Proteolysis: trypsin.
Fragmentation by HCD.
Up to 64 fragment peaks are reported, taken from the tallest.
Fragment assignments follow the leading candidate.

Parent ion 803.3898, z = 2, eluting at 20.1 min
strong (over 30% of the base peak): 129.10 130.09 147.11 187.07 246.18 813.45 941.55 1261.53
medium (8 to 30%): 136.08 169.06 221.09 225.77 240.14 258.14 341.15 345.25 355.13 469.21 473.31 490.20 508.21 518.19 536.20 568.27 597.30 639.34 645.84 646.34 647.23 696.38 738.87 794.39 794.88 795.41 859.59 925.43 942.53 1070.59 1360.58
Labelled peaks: 129.10: y1-H2O, 130.09: y1-NH3, 136.08: immonium Y, 147.11: y1, 169.06: b2-H2O, 187.07: b2, 221.09: int GY, 240.14: int EK-H2O, 246.18: y2, 258.14: int EK, 341.15: int PNE, 345.25: y3, 355.13: b4-H2O, 469.21: int PNEGA, 473.31: y5, 508.21: a5, 518.19: b5-H2O, 536.20: b5, 568.27: int PNEGAV, 645.84: y12^2, 646.34: y12^2 iso1, 647.23: b6-H2O, 738.87: y14^2, 794.39: precursor-H2O^2, 794.88: precursor-NH3^2, 813.45: y8, 941.55: y9, 1070.59: y10, 1261.53: b12, 1360.58: b13
Possible sequences:
1. EGEGYEKPNEGAVVK (prob. 99%)
Modified residues: none
Theoretical neutral mass: 1604.7682 Da
Intensity explained: 86%
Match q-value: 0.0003